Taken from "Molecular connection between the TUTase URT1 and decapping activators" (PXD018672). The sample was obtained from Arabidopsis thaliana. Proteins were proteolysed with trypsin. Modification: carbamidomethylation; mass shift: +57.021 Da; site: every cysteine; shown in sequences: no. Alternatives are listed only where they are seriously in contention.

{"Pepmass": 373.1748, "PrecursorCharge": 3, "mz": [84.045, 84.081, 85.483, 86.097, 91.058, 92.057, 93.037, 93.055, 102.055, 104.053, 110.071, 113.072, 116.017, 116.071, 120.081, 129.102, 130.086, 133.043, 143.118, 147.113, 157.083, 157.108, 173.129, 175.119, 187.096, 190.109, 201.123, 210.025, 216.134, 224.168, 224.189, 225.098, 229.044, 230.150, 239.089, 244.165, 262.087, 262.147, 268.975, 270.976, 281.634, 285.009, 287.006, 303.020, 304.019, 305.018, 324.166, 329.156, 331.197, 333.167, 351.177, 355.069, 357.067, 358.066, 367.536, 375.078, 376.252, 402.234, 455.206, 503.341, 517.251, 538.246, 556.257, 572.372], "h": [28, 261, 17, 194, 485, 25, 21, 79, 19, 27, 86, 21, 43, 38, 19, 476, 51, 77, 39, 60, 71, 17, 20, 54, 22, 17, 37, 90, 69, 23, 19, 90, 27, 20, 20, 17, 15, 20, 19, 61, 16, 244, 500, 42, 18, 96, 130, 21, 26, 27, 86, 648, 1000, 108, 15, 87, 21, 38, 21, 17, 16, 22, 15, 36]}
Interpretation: SHVMTCASKP
Estimated confidence: 0.90
Modified residues: only the fixed ones | Formula: C45H76N14O15S2 | Precursor error: -2.7 ppm | Bond coverage: 8 of 9 | Observed mass: 1116.503 Da | Residues whose order the peaks leave open: S1-H2
Assignments: Imm-K-NH3 at 84.081 | Imm-M at 104.053 | Imm-H at 110.071 | y1 at 116.071 | Imm-C(cam) at 133.043 | b2 at 225.098 | y2 at 244.165 | y5²⁺ at 281.634 | b3 at 324.166 | y3 at 331.197 | y4 at 402.234 | b4 at 455.206 | b5-H2O at 538.246 | b5 at 556.257